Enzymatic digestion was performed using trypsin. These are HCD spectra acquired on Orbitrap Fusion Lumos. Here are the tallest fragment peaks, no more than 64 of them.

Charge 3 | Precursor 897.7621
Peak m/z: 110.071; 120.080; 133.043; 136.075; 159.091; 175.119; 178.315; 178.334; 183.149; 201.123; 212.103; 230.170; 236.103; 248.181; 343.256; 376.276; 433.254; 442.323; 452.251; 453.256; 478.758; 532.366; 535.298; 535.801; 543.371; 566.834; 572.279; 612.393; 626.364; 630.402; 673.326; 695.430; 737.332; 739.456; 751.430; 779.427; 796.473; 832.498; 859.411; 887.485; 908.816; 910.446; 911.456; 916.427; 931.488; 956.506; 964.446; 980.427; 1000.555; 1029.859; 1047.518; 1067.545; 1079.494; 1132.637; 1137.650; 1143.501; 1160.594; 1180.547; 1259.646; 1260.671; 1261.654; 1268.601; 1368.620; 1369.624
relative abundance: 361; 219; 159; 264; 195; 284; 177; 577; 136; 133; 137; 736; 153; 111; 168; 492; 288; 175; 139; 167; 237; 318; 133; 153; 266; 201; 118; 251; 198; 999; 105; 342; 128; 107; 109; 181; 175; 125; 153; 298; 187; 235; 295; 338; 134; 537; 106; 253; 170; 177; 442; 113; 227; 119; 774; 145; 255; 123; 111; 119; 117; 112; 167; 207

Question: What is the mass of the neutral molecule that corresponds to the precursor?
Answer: 2690.264 Da, which is the difference m/z − 1.00728 multiplied by 3.

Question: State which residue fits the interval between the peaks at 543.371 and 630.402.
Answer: It works out to 87.031, which fits serine (S) (residue mass 87.032).

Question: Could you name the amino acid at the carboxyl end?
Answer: Arginine, R.

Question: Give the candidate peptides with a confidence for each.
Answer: [TMT6plex]-LVTSPC[Carbamidomethyl]C[Carbamidomethyl]IVTSTYGWTANM[Oxidation]ER [near certain]

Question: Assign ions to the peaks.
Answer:
- 133.043: C(cam) immonium
- 136.075: Y immonium
- 159.091: W immonium
- 175.119: y1
- 230.170: intact tag
- 343.256: b1
- 442.323: b2
- 543.371: b3
- 572.279: y5-CH4SO
- 612.393: b4-H2O
- 630.402: b4
- 673.326: y6-CH4SO
- 737.332: y6
- 859.411: y7-CH4SO
- 887.485: b6
- 916.427: y8-CH4SO
- 980.427: y8
- 1047.518: b7
- 1079.494: y9-CH4SO
- 1143.501: y9
- 1160.594: b8
- 1180.547: y10-CH4SO
- 1368.620: y12-CH4SO
- 1369.624: y12-CH4SO 13C